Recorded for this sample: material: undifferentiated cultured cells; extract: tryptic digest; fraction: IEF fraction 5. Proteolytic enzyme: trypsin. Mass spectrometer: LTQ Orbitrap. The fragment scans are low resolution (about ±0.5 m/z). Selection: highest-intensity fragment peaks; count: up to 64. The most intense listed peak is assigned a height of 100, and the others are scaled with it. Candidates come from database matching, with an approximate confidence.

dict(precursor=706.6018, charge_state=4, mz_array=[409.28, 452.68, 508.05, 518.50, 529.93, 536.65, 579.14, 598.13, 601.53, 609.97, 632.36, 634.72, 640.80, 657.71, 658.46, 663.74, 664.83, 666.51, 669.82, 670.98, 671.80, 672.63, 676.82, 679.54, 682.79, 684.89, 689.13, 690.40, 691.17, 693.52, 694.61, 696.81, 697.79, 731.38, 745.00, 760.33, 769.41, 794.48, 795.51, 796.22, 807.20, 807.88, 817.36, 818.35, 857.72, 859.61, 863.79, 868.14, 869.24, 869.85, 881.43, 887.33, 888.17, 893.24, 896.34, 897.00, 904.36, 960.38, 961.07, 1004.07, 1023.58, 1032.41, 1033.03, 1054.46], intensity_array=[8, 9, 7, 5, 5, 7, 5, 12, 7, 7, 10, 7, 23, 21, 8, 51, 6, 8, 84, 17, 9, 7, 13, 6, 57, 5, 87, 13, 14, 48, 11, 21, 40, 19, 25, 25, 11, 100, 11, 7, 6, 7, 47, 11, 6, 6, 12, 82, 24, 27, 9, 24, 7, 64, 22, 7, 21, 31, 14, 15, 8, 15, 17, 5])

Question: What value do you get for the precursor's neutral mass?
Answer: Mass (neutral) 2822.378 Da, computed as (m/z − 1.00728) × 4.

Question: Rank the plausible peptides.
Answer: SGPYGHIFRPDNFVFGQSGAGNNWAK (confident, 99%)

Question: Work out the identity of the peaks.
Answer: 409.28 y8^2; 452.68 y9^2; 632.36 y5; 669.82 b18^3; 689.13 y6 or b19^3; 745.00 b13^2; 760.33 y7; 794.48 b14^2; 817.36 y8; 818.35 y8 iso1; 868.14 b15^2; 893.24 b25^3; 904.36 y9; 960.38 b17^2; 1004.07 b18^2; 1032.41 y10

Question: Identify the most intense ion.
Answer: What appears at m/z 794.48 is b14^2, namely the first 14 residues (SGPYGHIFRPDNFV), charge 2+.

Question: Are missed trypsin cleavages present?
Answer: No site was missed.

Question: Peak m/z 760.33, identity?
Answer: Ion: y7. m/z: 760.33. Corresponds to the last 7 residues (AGNNWAK), charge 1+.